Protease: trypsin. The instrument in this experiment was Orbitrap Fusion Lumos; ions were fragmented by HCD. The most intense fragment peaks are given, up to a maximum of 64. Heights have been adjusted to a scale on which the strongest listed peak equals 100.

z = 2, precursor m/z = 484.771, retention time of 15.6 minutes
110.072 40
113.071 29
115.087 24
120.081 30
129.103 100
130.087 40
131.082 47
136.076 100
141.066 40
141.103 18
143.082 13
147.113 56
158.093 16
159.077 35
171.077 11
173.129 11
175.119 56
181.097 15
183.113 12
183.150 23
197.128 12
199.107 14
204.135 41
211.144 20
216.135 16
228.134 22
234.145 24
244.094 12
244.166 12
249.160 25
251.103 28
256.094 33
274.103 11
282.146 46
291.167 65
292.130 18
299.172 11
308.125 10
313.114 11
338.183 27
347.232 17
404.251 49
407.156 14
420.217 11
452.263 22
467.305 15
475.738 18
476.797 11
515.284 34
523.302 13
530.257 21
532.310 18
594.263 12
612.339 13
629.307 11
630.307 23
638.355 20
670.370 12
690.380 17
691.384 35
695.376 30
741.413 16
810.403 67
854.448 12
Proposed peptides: {"LNAFAPHAK": "98%"}
Molecular formula: C45H69N13O11
Theoretical neutral mass: 967.5240 Da
Matched intensity: 26%
Cleavages seen: 5 of 8
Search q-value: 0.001
Observed mass: 967.527 Da
Order taken from the database: L1-N2, P6-A8
Peak annotations: 147.113 -> y1, 452.263 -> y4, 523.302 -> y5, 670.370 -> y6, 741.413 -> y7, 228.134 -> b2, 299.172 -> b3, 129.103 -> y1-H2O, 130.087 -> y1-NH3, 338.183 -> y3-NH3, 282.146 -> b3-NH3, 110.072 -> imm(H), 120.081 -> imm(F)